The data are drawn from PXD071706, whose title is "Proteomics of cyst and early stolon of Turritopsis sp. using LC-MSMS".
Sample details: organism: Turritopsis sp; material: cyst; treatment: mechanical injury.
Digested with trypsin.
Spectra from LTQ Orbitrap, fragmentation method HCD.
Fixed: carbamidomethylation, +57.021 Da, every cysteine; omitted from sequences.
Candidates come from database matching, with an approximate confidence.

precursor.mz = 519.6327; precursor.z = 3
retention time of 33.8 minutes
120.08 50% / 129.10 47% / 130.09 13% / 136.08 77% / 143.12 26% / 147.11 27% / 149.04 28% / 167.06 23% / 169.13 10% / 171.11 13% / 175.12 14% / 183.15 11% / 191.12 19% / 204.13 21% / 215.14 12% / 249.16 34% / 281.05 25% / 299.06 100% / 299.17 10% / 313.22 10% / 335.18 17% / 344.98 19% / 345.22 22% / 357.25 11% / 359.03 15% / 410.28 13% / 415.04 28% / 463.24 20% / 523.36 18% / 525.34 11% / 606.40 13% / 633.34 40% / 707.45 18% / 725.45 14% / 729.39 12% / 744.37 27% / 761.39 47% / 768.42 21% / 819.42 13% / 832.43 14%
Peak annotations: 147.11 is y1 +K; 204.13 is y2 +G; 335.18 is y3 +M; 633.34 is y6 +GLQ; 761.39 is y7 +Q; 832.43 is y8 +A; 313.22 is b3 +KLA; 410.28 is b4 +P; 523.36 is b5 +I; 725.45 is b7 +TT; 129.10 is y1-18; 130.09 is y1-17; 744.37 is y7-17; 606.40 is b6-18; 707.45 is b7-18; 299.17 is int(QGL)
Possible identities:
  KLAPITTAQGLQMGK	high, 99%
Chemical formula: C68H121N19O20S
Calculated mass: 1555.8756 Da
Precursor mass error: +0.4 ppm
Bonds covered: 9 of 14
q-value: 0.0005
Order not shown by the fragments: K1-A3, G10-Q12